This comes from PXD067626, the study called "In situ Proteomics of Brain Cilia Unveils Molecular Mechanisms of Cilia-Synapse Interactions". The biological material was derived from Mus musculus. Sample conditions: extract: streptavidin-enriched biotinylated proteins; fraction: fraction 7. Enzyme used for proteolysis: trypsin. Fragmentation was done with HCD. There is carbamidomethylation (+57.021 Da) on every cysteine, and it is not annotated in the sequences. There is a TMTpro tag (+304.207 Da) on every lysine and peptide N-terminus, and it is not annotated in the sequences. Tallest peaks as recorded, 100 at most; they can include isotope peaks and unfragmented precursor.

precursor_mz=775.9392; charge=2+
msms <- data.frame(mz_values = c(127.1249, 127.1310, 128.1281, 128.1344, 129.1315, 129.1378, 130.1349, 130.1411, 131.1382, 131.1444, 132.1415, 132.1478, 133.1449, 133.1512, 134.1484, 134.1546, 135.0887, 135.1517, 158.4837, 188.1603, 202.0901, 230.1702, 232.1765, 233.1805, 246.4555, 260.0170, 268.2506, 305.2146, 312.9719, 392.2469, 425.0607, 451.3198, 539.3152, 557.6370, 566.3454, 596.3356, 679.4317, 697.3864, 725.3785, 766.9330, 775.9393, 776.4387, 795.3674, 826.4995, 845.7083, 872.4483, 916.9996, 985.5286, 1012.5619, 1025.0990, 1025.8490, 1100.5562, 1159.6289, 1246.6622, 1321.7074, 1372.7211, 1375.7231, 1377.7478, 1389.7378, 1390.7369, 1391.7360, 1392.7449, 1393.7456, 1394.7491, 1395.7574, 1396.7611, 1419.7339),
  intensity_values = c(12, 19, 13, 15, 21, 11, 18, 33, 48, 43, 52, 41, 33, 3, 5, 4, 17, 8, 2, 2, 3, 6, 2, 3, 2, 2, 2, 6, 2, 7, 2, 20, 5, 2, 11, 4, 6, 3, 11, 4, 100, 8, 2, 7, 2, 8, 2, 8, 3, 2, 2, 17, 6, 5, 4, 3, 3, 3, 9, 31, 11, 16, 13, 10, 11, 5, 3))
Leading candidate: SFGEFIDK
ID confidence: high
Precursor mass error: +0.1 ppm; Backbone bonds with an ion: 7 of 7; Protein: ATP synthase peripheral stalk subunit b, mitochondrial (Atp5pb, Q9CQQ7); Protein positions: 119-126; Observed mass: 1549.864 Da
Identified fragments:
127.1249,tag reporter
127.1310,tag reporter
128.1281,tag reporter
128.1344,tag reporter
129.1315,tag reporter
129.1378,tag reporter
130.1349,tag reporter
130.1411,tag reporter
131.1382,tag reporter
131.1444,tag reporter
132.1415,tag reporter
132.1478,tag reporter
133.1449,tag reporter
133.1512,tag reporter
134.1484,tag reporter
134.1546,tag reporter
135.1517,tag reporter
305.2146,tag ion
392.2469,b1
451.3198,y1
539.3152,b2
566.3454,y2
596.3356,b3
679.4317,y3
697.3864,a4
725.3785,b4
766.9330,precursor-H2O++
775.9393,precursor++
776.4387,precursor++ isotope
826.4995,y4
872.4483,b5
985.5286,b6
1012.5619,y6
1100.5562,b7
1159.6289,y7